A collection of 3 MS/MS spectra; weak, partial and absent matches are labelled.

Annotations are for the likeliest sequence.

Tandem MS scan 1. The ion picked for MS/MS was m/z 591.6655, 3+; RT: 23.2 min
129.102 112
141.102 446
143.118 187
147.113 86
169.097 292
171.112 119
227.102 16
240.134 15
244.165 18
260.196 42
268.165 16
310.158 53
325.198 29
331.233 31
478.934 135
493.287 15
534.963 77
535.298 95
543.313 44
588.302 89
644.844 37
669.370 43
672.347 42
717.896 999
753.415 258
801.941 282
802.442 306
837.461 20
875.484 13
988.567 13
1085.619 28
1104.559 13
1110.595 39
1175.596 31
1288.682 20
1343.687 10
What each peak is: y_1 at 147.11, y_2 at 260.20, y_3 at 331.23, y_9 at 1110.60, y_11(2+) at 669.37, y_12(2+) at 717.90, y_13(2+) at 753.42, y_14(2+) at 801.94, y_14(3+) at 534.96, y_15(2+) at 837.46, b_2 at 171.11, b_3 at 268.17, y_1-18 at 129.10, a_2 at 143.12, AP-28 internal at 141.10, AP internal at 169.10, APA internal at 240.13, PAR internal at 325.20, PAPAR internal at 493.29, y_14(3+) M+1 at 535.30, y_14(2+) M+1 at 802.44
Sequence: VAPAPARPSGPSK[Biotin]ALK
Estimated confidence: likely

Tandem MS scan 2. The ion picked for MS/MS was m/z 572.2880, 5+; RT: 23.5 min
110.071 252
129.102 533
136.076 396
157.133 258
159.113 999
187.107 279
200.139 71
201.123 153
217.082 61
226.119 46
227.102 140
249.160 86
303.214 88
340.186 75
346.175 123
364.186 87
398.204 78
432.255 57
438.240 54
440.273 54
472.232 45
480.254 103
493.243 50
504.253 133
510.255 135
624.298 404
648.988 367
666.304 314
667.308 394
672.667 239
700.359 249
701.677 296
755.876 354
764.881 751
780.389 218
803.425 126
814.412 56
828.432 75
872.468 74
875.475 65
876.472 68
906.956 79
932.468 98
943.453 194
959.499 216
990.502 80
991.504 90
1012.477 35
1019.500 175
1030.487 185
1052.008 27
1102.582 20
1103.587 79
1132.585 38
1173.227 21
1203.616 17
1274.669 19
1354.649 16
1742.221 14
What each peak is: y_2 at 303.21, y_3 at 432.26, y_6 at 803.43, y_7 at 932.47, y_8 at 1019.50, y_8(2+) at 510.26, y_9 at 1132.59, y_10 at 1203.62, y_11 at 1274.67, y_16(2+) at 906.96, b_2 at 217.08, y_1-18 at 129.10, b_4-18 at 398.20, b_6-18 at 624.30, immonium H at 110.07
Sequence: ESAKPEISAMSAHDKAALSEEELERK picked at isotope +1
Estimated confidence: very likely
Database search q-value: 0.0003
Protein: Eukaryotic translation initiation factor 4 gamma 3 (EIF4G3, O43432)
Protein's organism: Homo sapiens

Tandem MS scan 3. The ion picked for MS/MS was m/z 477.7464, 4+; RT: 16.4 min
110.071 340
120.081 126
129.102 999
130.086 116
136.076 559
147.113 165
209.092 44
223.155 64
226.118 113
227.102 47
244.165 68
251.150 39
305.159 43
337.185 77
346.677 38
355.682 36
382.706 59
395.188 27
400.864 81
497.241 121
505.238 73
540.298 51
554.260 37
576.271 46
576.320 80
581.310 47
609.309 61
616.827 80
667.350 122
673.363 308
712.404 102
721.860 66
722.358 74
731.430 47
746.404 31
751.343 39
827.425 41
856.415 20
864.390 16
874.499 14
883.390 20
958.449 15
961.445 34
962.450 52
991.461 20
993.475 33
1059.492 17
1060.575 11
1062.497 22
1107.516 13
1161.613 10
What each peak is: y_6 at 673.36, y_6(2+) at 337.19, b_2 at 251.15, b_6(2+) at 382.71, b_8 at 993.48, b_8(2+) at 497.24, b_9 at 1107.52, b_9(2+) at 554.26, b_10-18(2+) at 609.31, a_2 at 223.16, immonium H at 110.07
Sequence: HIRLEN[Deamidated]NDNKPVTNSR
Estimated confidence: likely

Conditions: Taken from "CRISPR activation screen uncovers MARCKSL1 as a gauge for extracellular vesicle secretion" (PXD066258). The sample comes from Homo sapiens. TurboID streptavidin pull-down gel bands; reduction, alkylation, in-gel trypsin digestion. Digestion was done with trypsin. Fragmentation method: HCD.